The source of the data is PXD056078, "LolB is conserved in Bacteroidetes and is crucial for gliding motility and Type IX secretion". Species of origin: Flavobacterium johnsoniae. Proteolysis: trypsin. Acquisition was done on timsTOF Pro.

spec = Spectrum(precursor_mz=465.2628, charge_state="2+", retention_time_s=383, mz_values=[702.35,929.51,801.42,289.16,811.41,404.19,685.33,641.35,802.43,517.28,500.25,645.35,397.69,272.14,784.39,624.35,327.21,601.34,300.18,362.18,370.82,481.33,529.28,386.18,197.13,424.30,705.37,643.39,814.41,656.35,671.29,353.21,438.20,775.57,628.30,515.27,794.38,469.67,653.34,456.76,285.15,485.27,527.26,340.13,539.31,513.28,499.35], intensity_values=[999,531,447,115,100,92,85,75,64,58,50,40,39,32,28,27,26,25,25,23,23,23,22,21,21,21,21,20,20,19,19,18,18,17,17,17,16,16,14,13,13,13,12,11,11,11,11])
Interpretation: KVGQIDNR, 99%
Mods: none | Elemental formula: C38H68N14O13 | Calculated mass: 928.5090 Da | Explained intensity: 77% | Cleavages seen: 5 of 7 | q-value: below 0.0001 | Neutral mass: 928.511 Da
Explained peaks:
272.14,y2-NH3
289.16,y2
386.18,y3-H2O
404.19,y3
456.76,precursor-NH3++
500.25,y4-NH3
517.28,y4
628.30,y5-NH3
641.35,b6
685.33,y6-NH3
702.35,y6
784.39,y7-NH3
801.42,y7
929.51,precursor